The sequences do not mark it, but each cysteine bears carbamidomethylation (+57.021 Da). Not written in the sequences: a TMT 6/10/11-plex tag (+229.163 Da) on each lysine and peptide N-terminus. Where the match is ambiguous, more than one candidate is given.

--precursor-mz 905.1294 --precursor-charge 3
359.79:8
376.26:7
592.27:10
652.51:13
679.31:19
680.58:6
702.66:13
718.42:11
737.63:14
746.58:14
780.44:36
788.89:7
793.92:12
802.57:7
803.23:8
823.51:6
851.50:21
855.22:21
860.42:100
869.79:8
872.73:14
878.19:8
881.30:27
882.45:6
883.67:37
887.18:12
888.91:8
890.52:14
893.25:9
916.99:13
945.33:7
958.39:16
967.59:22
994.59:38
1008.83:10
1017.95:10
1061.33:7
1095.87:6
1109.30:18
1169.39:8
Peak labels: 376.26 y1; 592.27 y3; 679.31 y4; 780.44 y5; 881.30 y6; 994.59 y7; 1109.30 y8; 869.79 y15(2+); 718.42 b4; 359.79 b4(2+); 652.51 b10(2+); 702.66 b11(2+); 746.58 b12(2+); 803.23 b13(2+); 860.42 b14(2+); 916.99 b15(2+); 967.59 b16(2+); 1017.95 b17(2+); 1061.33 b18(2+); 1169.39 b20(2+); 793.92 b13-18(2+); 851.50 b14-18(2+); 1095.87 b19-18(2+); 958.39 b6-17 or b16-18(2+); 882.45 y6 M+1
Potential peptides:
#1 GRCDEQASGLTSLDLTTSSEK 0.99
Modifications: only the fixed ones | Bond coverage: 12 of 20 | Source protein: Superkiller complex protein 2 (SKIC2, Q15477) | Residues: 577-597 | Species: Homo sapiens | Precursor neutral mass: 2712.366 Da | Order not shown by the fragments: G1-D4, E5-Q6, A7-L10, S19-E20

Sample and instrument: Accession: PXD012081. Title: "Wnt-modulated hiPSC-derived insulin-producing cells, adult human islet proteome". The sample was prepared from Homo sapiens. The sample: run type: fraction series; material: hiPSC-derived pancreatic endocrine cells and adult pancreatic islets (mixed in TMT pool); extract: basic pH reversed-phase peptide fraction. Peptides were produced with trypsin as the protease. These are CID spectra acquired on Orbitrap Fusion. MS2 resolution: low (0.5 m/z tolerance).